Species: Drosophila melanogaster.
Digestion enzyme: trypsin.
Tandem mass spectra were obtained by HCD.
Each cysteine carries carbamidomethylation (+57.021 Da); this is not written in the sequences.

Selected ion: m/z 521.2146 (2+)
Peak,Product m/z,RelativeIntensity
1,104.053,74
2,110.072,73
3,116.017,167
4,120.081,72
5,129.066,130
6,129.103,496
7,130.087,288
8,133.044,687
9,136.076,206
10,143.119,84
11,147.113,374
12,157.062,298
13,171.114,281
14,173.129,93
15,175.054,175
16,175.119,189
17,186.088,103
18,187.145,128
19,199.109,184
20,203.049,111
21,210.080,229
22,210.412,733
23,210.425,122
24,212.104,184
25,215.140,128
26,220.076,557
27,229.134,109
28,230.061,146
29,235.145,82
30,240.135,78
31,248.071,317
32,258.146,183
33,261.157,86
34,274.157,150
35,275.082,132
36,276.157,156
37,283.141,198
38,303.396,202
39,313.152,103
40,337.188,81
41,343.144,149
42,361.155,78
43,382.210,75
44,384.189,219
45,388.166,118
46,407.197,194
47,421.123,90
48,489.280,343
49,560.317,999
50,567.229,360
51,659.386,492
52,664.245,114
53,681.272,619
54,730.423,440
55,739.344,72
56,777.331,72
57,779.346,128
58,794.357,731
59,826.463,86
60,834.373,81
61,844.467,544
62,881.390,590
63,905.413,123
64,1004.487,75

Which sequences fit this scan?
1) CSLNCMEK, 99%

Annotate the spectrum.
immonium M at 104.05, y(1)-H2O at 129.10, y(1)-NH3 at 130.09, a(1) at 133.04, y(1) at 147.11, a(2) at 220.08, b(2)-H2O at 230.06, b(2) at 248.07, y(2)-H2O at 258.15, y(2) at 276.16, b(3)-H2O at 343.14, b(3) at 361.16, int LNC at 388.17, y(3) at 407.20, int CME at 421.12, y(4) at 567.23, y(5)-NH3 at 664.25, y(5) at 681.27, y(6)-NH3 at 777.33, y(6) at 794.36, y(7) at 881.39
Further peaks fit a co-eluting peptide: TPNAVAGAVSR, charge 2, m/z 521.79; its peaks: y(1) at 175.12, b(2) at 199.11, b(3) at 313.15, b(4) at 384.19, y(5) at 489.28, y(6) at 560.32, y(7) at 659.39, y(8) at 730.42, y(9) at 844.47